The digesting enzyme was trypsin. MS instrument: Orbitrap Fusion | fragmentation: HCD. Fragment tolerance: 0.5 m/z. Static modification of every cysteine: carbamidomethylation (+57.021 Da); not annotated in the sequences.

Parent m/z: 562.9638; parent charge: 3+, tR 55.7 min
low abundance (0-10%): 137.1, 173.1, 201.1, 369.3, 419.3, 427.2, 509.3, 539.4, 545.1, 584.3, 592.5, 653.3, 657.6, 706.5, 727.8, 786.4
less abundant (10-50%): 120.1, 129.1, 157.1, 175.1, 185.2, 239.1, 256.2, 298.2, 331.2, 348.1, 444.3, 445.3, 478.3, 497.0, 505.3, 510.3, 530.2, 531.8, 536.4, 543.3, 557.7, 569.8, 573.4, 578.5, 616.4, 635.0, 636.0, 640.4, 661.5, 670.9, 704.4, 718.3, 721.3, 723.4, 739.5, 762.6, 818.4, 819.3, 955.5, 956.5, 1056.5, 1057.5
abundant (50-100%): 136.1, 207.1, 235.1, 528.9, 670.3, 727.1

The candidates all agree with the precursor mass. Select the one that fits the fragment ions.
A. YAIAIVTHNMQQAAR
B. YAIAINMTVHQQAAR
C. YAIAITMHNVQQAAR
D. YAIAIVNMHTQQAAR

A, YAIAIVTHNMQQAAR. Match counts for b and y ions: 20 for A, 14 for B, 15 for C and 16 for D.

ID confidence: 0.99
Peak labels:
m/z 136.1: immonium Y
m/z 207.1: a2
m/z 235.1: b2
m/z 727.1: y13++
m/z 528.9: y9++
m/z 670.3: y12++
m/z 635.0: y11++
m/z 818.4: y7
m/z 478.3: y8++
m/z 578.5: y10++
m/z 1056.5: y9
m/z 955.5: y8
m/z 157.1: y1-H2O
m/z 762.6: y14++
m/z 819.3: y7 13C
m/z 175.1: y1
m/z 1057.5: y9 13C
m/z 704.4: y6
m/z 573.4: y5
m/z 445.3: y4
m/z 956.5: y8 13C
m/z 419.3: b4